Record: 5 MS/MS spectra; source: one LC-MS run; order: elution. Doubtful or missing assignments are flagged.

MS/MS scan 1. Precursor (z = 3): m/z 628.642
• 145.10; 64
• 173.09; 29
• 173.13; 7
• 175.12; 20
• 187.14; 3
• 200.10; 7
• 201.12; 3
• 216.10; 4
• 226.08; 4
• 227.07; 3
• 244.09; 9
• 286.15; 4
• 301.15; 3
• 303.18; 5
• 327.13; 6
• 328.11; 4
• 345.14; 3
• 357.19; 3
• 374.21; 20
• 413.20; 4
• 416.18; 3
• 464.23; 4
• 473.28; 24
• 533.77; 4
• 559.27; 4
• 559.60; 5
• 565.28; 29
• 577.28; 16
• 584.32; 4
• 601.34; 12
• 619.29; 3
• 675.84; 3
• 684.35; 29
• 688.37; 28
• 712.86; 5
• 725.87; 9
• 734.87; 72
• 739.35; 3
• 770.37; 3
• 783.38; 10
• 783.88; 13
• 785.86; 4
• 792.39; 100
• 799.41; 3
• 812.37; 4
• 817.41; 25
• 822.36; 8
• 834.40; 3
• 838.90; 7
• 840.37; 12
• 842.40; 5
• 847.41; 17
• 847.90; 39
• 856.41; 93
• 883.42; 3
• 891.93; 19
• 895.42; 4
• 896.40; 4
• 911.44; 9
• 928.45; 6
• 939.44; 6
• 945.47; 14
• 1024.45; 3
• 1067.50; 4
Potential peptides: no confident match
Neutral mass: 1882.904 Da

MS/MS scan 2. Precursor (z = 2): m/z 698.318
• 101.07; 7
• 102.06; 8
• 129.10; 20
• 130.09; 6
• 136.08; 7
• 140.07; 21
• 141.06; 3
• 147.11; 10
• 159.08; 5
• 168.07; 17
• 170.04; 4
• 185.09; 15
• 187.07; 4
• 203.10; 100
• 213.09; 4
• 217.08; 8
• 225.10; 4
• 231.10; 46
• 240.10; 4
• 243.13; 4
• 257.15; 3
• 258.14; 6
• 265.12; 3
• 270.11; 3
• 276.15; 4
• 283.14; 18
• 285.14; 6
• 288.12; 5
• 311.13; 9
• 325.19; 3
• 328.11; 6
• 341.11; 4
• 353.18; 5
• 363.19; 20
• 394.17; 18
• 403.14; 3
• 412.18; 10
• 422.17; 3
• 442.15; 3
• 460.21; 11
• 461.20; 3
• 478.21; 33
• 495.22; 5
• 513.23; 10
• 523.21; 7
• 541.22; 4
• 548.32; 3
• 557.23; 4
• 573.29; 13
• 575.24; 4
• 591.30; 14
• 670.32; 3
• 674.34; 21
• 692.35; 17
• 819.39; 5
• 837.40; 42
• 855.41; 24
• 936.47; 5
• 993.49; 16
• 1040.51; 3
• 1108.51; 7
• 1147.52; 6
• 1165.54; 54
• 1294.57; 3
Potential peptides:
1. TEGDGVYTLN[-17.0265]SEK | moderate, 75%
Neutral mass: 1394.621 Da
Assignments: 147.11 [y(1)], 276.15 [y(2)], 363.19 [y(3)], 460.21 [y(4)], 573.29 [y(5)], 674.34 [y(6)], 837.40 [y(7)], 936.47 [y(8)], 993.49 [y(9)], 1108.51 [y(10)], 1165.54 [y(11)], 1294.57 [y(12)], 231.10 [b(2)], 288.12 [b(3)], 403.14 [b(4)], 129.10 [y(1)-H2O], 130.09 [y(1)-NH3], 258.14 [y(2)-H2O], 819.39 [y(7)-H2O], 1147.52 [y(11)-H2O], 213.09 [b(2)-H2O], 270.11 [b(3)-H2O], 442.15 [b(5)-H2O], 541.22 [b(6)-H2O], 203.10 [a(2)], 159.08 [internal EG-CO], 187.07 [internal EG], 217.08 [internal SE], 265.12 [internal YT], 102.06 [immonium E], 136.08 [immonium Y]

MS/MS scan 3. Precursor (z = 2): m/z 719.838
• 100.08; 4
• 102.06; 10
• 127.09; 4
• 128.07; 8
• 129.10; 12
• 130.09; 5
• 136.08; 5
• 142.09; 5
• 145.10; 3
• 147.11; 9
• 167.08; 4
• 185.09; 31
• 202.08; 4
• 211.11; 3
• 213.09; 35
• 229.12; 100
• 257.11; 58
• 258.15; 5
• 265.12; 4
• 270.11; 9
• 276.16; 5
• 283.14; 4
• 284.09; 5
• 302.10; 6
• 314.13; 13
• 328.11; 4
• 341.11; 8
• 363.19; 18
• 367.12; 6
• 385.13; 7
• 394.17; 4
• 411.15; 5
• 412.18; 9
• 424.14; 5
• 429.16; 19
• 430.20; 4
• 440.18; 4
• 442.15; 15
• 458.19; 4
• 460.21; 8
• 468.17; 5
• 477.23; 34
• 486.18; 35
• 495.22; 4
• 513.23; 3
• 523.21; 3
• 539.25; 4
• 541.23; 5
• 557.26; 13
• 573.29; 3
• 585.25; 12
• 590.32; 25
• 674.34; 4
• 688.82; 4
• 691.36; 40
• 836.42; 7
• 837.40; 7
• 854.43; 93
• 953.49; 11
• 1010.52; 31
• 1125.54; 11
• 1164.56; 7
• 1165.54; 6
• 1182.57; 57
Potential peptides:
1. [+26.0157]-TEGDGVYTLNSEK | moderate, 70%
Neutral mass: 1437.661 Da
Assignments: 147.11 [y(1)], 276.16 [y(2)], 363.19 [y(3)], 477.23 [y(4)], 590.32 [y(5)], 691.36 [y(6)], 854.43 [y(7)], 953.49 [y(8)], 1010.52 [y(9)], 1125.54 [y(10)], 1182.57 [y(11)], 128.07 [b(1)], 257.11 [b(2)], 314.13 [b(3)], 429.16 [b(4)], 486.18 [b(5)], 585.25 [b(6)], 129.10 [y(1)-H2O], 130.09 [y(1)-NH3], 258.15 [y(2)-H2O], 460.21 [y(4)-NH3], 573.29 [y(5)-NH3], 674.34 [y(6)-NH3], 836.42 [y(7)-H2O], 837.40 [y(7)-NH3], 1164.56 [y(11)-H2O], 1165.54 [y(11)-NH3], 411.15 [b(4)-H2O], 468.17 [b(5)-H2O], 100.08 [a(1)], 229.12 [a(2)], 458.19 [a(5)], 557.26 [a(6)], 202.08 [internal NS], 265.12 [internal YT], 284.09 [internal EGD-H2O], 302.10 [internal EGD], 102.06 [immonium E], 136.08 [immonium Y]

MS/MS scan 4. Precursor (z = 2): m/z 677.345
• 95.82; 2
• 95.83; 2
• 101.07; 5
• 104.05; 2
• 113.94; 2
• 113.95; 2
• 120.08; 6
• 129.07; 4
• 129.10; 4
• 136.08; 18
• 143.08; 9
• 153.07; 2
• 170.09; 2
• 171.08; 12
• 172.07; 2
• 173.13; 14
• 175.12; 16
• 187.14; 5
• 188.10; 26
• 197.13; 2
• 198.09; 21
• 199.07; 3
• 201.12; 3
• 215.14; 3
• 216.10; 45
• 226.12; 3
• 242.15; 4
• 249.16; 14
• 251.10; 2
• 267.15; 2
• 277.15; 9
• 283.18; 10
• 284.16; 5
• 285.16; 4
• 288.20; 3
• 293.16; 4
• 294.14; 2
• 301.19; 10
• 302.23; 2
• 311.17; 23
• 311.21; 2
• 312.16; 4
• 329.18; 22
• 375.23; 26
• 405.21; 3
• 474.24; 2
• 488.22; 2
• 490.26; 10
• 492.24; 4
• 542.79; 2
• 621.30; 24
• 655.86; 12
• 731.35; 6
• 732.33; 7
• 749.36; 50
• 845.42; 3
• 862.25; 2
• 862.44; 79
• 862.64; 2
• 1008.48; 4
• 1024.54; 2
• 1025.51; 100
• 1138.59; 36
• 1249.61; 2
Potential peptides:
1. NTLYLQMN[+0.9840]SLR | very high, 99%
PTMs: deamidation on N8
Chemical formula: C58H96N16O19S
Calculated mass: 1352.6758 Da
Neutral mass: 1352.675 Da
Residues the ladder does not order: N1-T2
Assignments: 175.12 [y(1)], 288.20 [y(2)], 375.23 [y(3)], 490.26 [y(4)], 621.30 [y(5)], 749.36 [y(6)], 862.44 [y(7)], 1025.51 [y(8)], 1138.59 [y(9)], 216.10 [b(2)], 329.18 [b(3)], 492.24 [b(4)], 731.35 [y(6)-H2O], 732.33 [y(6)-NH3], 845.42 [y(7)-NH3], 1008.48 [y(8)-NH3], 198.09 [b(2)-H2O], 199.07 [b(2)-NH3], 311.17 [b(3)-H2O], 312.16 [b(3)-NH3], 474.24 [b(4)-H2O], 188.10 [a(2)], 301.19 [a(3)], 173.13 [internal SL-CO], 187.14 [internal TL-CO], 197.13 [internal TL-H2O], 201.12 [internal SL], 215.14 [internal TL], 242.15 [internal LQ], 249.16 [internal LY-CO], 277.15 [internal LY], 405.21 [internal YLQ], 488.22 [internal LQMN[+0.9840]], 101.07 [immonium Q], 104.05 [immonium M], 136.08 [immonium Y]

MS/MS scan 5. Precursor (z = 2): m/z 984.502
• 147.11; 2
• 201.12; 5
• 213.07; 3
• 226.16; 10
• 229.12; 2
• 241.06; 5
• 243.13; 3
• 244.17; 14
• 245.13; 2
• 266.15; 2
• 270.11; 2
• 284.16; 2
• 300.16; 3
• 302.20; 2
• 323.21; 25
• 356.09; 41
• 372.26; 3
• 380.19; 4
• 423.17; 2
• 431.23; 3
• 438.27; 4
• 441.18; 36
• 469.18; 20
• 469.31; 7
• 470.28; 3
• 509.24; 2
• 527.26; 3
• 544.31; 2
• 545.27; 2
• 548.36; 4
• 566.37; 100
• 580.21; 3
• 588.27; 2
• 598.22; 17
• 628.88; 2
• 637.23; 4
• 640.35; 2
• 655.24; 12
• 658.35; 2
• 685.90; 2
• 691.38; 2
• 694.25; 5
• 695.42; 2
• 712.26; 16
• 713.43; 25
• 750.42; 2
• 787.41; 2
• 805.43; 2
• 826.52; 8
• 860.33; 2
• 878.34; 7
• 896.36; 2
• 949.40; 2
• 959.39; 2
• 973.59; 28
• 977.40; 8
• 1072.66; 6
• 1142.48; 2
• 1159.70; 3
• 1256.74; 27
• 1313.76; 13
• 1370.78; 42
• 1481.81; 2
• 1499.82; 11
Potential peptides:
1. C[+39.9949]PDLEGGPSVFIFPPKPK | moderate, 75%
Neutral mass: 1966.989 Da
Assignments: 147.11 [y(1)], 244.17 [y(2)], 372.26 [y(3)], 469.31 [y(4)], 566.37 [y(5)], 713.43 [y(6)], 826.52 [y(7)], 973.59 [y(8)], 1072.66 [y(9)], 1159.70 [y(10)], 1256.74 [y(11)], 628.88 [y(11) 2+], 1313.76 [y(12)], 1370.78 [y(13)], 685.90 [y(13) 2+], 1499.82 [y(14)], 750.42 [y(14) 2+], 241.06 [b(2)], 356.09 [b(3)], 469.18 [b(4)], 598.22 [b(5)], 655.24 [b(6)], 712.26 [b(7)], 1142.48 [b(11)], 226.16 [y(2)-H2O], 1481.81 [y(14)-H2O], 580.21 [b(5)-H2O], 637.23 [b(6)-H2O], 694.25 [b(7)-H2O], 878.34 [b(9)-H2O], 977.40 [b(10)-H2O], 213.07 [a(2)], 441.18 [a(4)], 201.12 [internal DL-CO], 229.12 [internal DL], 243.13 [internal LE], 245.13 [internal FP], 266.15 [internal PSV-H2O], 284.16 [internal PSV], 300.16 [internal LEG], 323.21 [internal PPK], 431.23 [internal PSVF], 470.28 [internal FPPK], 544.31 [internal PSVFI], 691.38 [internal PSVFIF]

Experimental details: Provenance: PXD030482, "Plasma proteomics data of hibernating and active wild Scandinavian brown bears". Organism of origin: Ursus arctos arctos. Sample details: material: blood plasma (EDTA); extract: 50K MWCO filter permeate. The digesting enzyme was trypsin. Mass spectrometer Q Exactive HF, fragmentation HCD.